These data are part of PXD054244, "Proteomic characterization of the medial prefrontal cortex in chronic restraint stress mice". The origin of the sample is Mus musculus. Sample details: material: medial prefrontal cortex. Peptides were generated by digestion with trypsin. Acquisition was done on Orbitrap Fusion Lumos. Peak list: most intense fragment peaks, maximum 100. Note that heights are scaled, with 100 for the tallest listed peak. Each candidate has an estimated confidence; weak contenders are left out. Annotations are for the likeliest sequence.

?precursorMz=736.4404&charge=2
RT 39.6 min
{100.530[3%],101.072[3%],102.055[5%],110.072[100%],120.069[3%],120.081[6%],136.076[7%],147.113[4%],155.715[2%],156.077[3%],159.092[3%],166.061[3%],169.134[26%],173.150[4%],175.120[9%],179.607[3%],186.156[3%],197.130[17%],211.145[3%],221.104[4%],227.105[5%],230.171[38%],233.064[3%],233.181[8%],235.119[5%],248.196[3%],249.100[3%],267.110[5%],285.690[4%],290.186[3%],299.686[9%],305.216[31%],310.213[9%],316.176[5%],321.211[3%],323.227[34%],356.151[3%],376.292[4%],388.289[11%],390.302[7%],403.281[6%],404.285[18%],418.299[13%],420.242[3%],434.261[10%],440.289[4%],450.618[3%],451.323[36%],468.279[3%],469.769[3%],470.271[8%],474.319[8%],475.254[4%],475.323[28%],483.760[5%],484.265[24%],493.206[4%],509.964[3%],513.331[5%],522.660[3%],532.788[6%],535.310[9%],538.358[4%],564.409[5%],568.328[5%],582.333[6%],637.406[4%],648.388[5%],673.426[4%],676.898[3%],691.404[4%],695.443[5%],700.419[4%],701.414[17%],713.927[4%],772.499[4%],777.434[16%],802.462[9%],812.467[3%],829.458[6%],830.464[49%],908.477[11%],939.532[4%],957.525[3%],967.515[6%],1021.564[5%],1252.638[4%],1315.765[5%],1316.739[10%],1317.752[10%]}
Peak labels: 102.06 = imm E | 305.22 = intact tag | 434.26 = b1 | 451.32 = y1 | 535.31 = b2 | 564.41 = y2 | 648.39 = b3 | 695.44 = y3 | 777.43 = b4 | 908.48 = b5 | 1021.56 = b6
Assignment: (+304.21)-ETIEMLK(+304.21), probability 90%
Mods: a TMTpro tag on the N-terminus and a TMTpro tag on K7 | Theoretical neutral mass: 1470.8613 Da | Mass error: +3.4 ppm | Share of listed intensity explained: 17% | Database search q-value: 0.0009 | Source protein: Neuron navigator 3 (Nav3, Q80TN7) | Protein's organism: Mus musculus | Neutral mass: 1470.866 Da | Residues the ladder does not order: none